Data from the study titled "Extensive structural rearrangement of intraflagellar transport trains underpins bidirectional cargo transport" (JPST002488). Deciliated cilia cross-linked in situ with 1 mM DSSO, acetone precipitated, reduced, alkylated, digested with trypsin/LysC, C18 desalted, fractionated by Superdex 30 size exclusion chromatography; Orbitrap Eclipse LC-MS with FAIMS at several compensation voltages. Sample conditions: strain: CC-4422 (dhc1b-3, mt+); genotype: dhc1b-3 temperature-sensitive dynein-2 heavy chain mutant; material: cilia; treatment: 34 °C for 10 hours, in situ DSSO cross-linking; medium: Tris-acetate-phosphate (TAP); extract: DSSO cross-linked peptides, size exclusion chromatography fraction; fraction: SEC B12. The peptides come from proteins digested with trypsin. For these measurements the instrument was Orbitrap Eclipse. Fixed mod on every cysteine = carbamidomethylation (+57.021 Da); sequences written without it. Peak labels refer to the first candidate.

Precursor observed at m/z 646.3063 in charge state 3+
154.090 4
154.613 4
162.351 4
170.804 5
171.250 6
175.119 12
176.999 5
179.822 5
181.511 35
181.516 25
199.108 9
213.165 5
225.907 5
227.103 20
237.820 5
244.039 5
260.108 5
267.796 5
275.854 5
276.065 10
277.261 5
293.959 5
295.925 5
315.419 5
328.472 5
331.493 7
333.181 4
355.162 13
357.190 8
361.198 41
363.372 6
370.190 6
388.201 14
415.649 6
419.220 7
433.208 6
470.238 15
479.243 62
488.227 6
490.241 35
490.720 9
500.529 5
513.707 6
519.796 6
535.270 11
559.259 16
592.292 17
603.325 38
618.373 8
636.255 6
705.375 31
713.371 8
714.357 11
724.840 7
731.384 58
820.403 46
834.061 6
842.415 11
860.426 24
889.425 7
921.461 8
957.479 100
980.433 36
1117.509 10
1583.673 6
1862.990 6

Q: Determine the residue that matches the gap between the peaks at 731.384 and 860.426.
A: The match is glutamate (E): gap 129.042, residue mass 129.043.

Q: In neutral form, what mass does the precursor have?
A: (m/z − 1.00728) × 3 = 1935.897 Da.

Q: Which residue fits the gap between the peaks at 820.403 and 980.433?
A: The spacing comes out at 160.030. That corresponds to cysteine (C) with carbamidomethylation, residue mass 160.031.

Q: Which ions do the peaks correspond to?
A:
m/z 175.119: y1 +R
m/z 361.198: y2 +W
m/z 490.241: y3 +E
m/z 603.325: y4 +L
m/z 731.384: y5 +Q
m/z 860.426: y6 +E
m/z 957.479: y7 +P
m/z 479.243: y7++
m/z 1117.509: y8 +C
m/z 559.259: y8++
m/z 388.201: b3 +KQM
m/z 535.270: b4 +F
m/z 592.292: b5 +G
m/z 705.375: b6 +L
m/z 820.403: b7 +D
m/z 980.433: b8 +C
m/z 490.720: b8++
m/z 713.371: y5-H2O
m/z 714.357: y5-NH3
m/z 357.190: y5-H2O++
m/z 842.415: y6-H2O
m/z 470.238: y7-H2O++
m/z 370.190: b3-H2O
m/z 199.108: internal-PE-CO
m/z 227.103: internal-PE
m/z 260.108: internal-QM
m/z 276.065: internal-DC
m/z 355.162: internal-PEQ
m/z 433.208: internal-FGLD

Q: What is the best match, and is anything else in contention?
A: KQMFGLDCPEQLEWR (almost certain)